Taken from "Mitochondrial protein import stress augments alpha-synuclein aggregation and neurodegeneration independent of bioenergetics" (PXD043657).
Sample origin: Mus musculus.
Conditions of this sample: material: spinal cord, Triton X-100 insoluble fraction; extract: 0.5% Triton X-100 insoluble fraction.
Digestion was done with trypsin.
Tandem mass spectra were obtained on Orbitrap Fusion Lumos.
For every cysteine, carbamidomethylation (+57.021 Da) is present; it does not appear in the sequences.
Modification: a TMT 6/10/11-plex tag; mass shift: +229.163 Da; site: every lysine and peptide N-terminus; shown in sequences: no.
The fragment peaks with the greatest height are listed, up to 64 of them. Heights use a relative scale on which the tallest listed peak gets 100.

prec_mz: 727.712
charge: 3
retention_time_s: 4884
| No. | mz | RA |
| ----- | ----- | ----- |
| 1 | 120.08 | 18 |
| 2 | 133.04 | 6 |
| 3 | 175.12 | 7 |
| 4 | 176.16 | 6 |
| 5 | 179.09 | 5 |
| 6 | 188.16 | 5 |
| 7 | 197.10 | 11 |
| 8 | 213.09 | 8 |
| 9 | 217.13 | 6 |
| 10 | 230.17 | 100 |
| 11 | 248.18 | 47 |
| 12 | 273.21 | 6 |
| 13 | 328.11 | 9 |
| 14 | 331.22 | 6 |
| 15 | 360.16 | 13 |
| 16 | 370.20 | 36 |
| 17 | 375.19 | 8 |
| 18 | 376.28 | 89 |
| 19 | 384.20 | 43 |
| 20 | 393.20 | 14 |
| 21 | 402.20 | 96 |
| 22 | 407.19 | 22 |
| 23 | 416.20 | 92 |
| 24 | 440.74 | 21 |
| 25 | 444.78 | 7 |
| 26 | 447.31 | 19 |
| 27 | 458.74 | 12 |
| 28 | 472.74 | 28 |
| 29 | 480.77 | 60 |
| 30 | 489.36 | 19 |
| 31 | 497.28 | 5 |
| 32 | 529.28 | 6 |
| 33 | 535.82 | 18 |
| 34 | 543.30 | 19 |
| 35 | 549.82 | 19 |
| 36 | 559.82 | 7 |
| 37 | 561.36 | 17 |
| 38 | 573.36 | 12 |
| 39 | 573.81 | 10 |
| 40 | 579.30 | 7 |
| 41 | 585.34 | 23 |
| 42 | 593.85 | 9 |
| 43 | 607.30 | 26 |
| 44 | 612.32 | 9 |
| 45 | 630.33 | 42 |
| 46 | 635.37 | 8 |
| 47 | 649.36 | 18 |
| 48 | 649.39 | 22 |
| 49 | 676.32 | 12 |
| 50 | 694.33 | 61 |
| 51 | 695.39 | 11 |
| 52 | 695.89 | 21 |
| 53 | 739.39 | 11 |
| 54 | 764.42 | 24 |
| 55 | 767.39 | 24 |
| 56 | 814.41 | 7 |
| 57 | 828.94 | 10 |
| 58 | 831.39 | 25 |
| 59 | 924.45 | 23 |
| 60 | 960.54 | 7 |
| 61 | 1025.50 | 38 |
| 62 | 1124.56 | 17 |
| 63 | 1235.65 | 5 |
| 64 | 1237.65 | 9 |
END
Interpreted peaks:
  376.28 y1
  489.36 y2
  649.39 y3
  764.42 y4
  924.45 y5
  1025.50 y6
  1124.56 y7
  1237.65 y8
  607.30 b3
  694.33 b4
  831.39 b5
  416.20 b5++
  472.74 b6++
  529.28 b7++
  543.30 b3-CH4SO
  630.33 b4-CH4SO
  676.32 b4-H2O
  767.39 b5-CH4SO
  407.19 b5-H2O++
  579.30 a3
  133.04 imm(C(cam))
  230.17 cleaved tag
Plausible peptides:
1. M[Oxidation]TESHLLVTCDCLK (prob. 0.99)
Mods: oxidation on M1 | Theoretical neutral mass: 2180.1045 Da | Explained intensity: 51% | Cleavages seen: 11 of 13 | Protein's organism: Mus musculus | Observed mass: 2180.114 Da | Stretches of unproven order: M1-E3